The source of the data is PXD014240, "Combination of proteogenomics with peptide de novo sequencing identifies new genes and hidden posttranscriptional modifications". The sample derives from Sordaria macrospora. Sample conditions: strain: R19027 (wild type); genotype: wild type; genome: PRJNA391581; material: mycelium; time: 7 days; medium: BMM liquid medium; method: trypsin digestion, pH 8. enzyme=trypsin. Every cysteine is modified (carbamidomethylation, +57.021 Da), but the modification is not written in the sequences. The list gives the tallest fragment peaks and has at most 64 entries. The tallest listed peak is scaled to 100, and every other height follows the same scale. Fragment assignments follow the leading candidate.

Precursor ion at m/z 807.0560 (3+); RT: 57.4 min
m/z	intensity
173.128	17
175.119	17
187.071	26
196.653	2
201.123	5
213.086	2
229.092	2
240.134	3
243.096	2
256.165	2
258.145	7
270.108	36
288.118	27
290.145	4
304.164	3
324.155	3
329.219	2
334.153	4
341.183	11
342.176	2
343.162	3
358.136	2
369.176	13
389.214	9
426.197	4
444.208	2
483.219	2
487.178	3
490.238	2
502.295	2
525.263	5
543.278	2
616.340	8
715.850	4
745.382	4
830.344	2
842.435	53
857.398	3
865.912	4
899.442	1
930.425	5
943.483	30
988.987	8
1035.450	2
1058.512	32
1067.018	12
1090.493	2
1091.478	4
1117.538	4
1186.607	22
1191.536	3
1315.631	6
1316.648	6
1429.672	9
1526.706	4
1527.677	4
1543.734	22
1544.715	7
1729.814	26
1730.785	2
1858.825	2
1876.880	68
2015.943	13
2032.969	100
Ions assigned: {"175.119": "y1 +R", "290.145": "y2 +D", "389.214": "y3 +V", "502.295": "y4 +I", "616.340": "y5 +N", "745.382": "y6 +E", "842.435": "y7 +P", "943.483": "y8 +T", "1058.512": "y9 +D", "1186.607": "y10 +K", "1543.734": "y13 +NNE", "1729.814": "y14 +W", "1876.880": "y15 +F", "2032.969": "y17 +GV", "187.071": "b2 +GE", "288.118": "b3 +T", "444.208": "b5 +VG", "543.278": "b6 +V", "1526.706": "y13-NH3", "930.425": "y15-NH3^2", "2015.943": "y17-NH3", "270.108": "b3-H2O", "369.176": "b4-H2O", "426.197": "b5-H2O", "525.263": "b6-H2O", "173.128": "internal-TV-CO", "201.123": "internal-TV", "229.092": "internal-NN", "240.134": "internal-EK-H2O", "256.165": "internal-VGV", "258.145": "internal-EK", "304.164": "internal-GVF", "334.153": "internal-FW", "358.136": "internal-NNE"}
Candidate peptides:
- GETVGVFWNNEKDTPENIVDR | very strong
Mods: none | Chemical formula: C105H159N29O37 | Error: +0.4 ppm | Bonds covered: 17 of 20 | Organism: Sordaria macrospora | Order not shown by the fragments: G1-E2, N9-E11